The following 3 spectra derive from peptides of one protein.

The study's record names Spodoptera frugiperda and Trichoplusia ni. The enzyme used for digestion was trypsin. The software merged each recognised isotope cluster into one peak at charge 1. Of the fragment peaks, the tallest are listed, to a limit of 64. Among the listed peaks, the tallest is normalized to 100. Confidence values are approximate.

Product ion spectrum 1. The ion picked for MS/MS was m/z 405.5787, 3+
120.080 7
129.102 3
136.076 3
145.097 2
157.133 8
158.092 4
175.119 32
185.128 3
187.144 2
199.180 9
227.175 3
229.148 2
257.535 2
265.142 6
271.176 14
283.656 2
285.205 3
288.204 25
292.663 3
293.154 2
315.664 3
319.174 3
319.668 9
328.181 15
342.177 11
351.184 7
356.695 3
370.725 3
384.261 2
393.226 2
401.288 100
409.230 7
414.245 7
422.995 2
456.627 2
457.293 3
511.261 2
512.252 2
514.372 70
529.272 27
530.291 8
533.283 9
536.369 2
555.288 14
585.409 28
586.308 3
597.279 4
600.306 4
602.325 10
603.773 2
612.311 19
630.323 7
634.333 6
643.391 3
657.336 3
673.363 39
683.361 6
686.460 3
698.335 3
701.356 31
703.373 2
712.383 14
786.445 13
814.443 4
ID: RKEDTAILLR (99%)
Assigned peaks:
  401.288 y3
  514.372 y4
  673.363 a6
  175.119 y1
  701.356 b6
  585.409 y5
  529.272 b4
  288.204 y2
  612.311 b5-18
  271.176 y2-17
  786.445 a7
  342.177 b6-18^2
  602.325 a5
  199.180 int. IL-28
  157.133 int. AI-28
  414.245 b3
  351.184 b6^2
  630.323 b5
  265.142 b4^2
  158.092 y1-17
  814.443 b7
  285.205 b2
  686.460 y6
  185.128 int. AI
  315.664 b5^2
  227.175 int. IL
  384.261 y3-17
  511.261 b4-18
  512.252 b4-17

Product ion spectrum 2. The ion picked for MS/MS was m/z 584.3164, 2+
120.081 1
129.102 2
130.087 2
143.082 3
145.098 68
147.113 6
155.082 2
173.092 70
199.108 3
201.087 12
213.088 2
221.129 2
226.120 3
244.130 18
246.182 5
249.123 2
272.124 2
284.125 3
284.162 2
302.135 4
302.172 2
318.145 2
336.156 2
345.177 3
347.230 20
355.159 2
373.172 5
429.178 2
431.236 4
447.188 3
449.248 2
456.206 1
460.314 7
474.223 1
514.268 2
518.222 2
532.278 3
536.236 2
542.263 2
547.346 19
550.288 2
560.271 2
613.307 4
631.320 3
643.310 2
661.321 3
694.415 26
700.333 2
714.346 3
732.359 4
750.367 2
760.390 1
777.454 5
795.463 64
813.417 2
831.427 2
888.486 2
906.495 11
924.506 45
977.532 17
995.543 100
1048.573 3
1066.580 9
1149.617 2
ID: TAAETFSITVK (99%)
Assigned peaks:
  995.543 y9
  173.092 b2
  145.098 a2
  795.463 y7
  924.506 y8
  694.415 y6
  347.230 y3
  547.346 y5
  244.130 b3
  977.532 y9-18
  201.087 int. AE
  906.495 y8-18
  1066.580 y10
  460.314 y4
  147.113 y1
  777.454 y7-18
  373.172 b4
  246.182 y2
  302.135 int. AET
  143.082 int. AA
  1048.573 y10-18
  345.177 a4
  284.125 int. AET-18
  226.120 b3-18
  155.082 b2-18
  284.162 int. SIT-18
  318.145 int. TFS-18
  336.156 int. TFS
  130.087 y1-17
  249.123 int. TF
  302.172 int. SIT
  272.124 int. AAE
  221.129 int. TF-28
  355.159 b4-18
  129.102 y1-18
  474.223 b5
  120.081 F immonium
  456.206 b5-18

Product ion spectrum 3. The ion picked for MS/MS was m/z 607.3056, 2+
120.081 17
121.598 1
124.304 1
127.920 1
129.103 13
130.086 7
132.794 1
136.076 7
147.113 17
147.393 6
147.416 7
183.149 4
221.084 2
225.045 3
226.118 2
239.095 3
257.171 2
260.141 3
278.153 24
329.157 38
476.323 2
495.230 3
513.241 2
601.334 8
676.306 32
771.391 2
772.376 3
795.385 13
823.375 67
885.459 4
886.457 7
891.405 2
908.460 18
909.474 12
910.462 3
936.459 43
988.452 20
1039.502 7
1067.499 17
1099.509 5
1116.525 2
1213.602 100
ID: RGDPSYFIMK (99%)
Assigned peaks:
  1213.602 precursor
  823.375 b7
  936.459 b8
  329.157 b3
  676.306 b6
  278.153 y2
  908.460 a8
  147.113 y1
  1067.499 b9
  120.081 F immonium
  795.385 a7
  129.103 y1-18
  1039.502 y9-18
  136.076 Y immonium
  130.086 y1-17
  885.459 y7
  495.230 b5-18
  260.141 y2-18
  513.241 b5

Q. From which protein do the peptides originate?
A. SUMO-activating enzyme subunit 1 (LOC113503216, A0A7E5WKQ0, Trichoplusia ni).

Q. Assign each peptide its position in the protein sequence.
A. TAAETFSITVK (192-202), RGDPSYFIMK (229-238), RKEDTAILLR (256-265).

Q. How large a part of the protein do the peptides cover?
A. The sequence coverage is 31 of 339 residues, equal to 9%.